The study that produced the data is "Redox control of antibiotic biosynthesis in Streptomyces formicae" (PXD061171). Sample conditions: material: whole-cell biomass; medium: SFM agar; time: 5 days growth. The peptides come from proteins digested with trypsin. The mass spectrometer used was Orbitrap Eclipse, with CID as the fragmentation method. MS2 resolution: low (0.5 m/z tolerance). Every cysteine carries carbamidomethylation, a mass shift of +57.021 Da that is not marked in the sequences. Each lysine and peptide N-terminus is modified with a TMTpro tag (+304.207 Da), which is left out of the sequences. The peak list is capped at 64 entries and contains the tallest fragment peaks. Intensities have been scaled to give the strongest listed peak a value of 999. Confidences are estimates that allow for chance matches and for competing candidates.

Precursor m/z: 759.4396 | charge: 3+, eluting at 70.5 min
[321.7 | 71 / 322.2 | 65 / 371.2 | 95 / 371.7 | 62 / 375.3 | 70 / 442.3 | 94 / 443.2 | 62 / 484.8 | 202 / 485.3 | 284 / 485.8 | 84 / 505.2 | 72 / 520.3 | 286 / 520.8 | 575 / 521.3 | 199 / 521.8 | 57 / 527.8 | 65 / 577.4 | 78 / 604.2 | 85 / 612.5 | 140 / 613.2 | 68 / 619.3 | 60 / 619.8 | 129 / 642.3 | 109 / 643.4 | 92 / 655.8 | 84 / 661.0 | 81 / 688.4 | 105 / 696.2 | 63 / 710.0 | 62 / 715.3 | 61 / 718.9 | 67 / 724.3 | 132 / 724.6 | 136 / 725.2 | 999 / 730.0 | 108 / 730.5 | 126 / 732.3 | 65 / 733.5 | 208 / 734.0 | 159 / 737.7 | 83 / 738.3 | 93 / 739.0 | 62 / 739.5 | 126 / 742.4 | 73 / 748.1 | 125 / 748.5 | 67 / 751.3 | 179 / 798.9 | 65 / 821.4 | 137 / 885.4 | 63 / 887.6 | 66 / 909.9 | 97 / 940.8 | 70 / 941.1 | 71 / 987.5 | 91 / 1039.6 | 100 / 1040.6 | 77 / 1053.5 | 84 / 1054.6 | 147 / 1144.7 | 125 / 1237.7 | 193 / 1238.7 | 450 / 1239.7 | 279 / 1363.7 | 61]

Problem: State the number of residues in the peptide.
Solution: Length: 20 residues.

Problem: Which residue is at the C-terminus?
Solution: Arginine, written R.

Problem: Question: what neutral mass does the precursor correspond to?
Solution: Multiplying (m/z − 1.00728) by 3 gives a neutral mass of 2275.297 Da.

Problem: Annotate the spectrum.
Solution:
mz,ion
442.3,y4
885.4,y9
1053.5,y11
1237.7,y13
619.8,y13²⁺
505.2,b2
371.2,b4²⁺
484.8,b6²⁺
1039.6,b7
520.8,b7²⁺
612.5,b9²⁺
661.0,b10²⁺
642.3,y6 or b3
1040.6,b7 M+1

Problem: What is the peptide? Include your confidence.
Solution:
1) TVHVLNAPSPAATASLPIGR (prob. 0.99)

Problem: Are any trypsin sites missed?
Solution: It has none.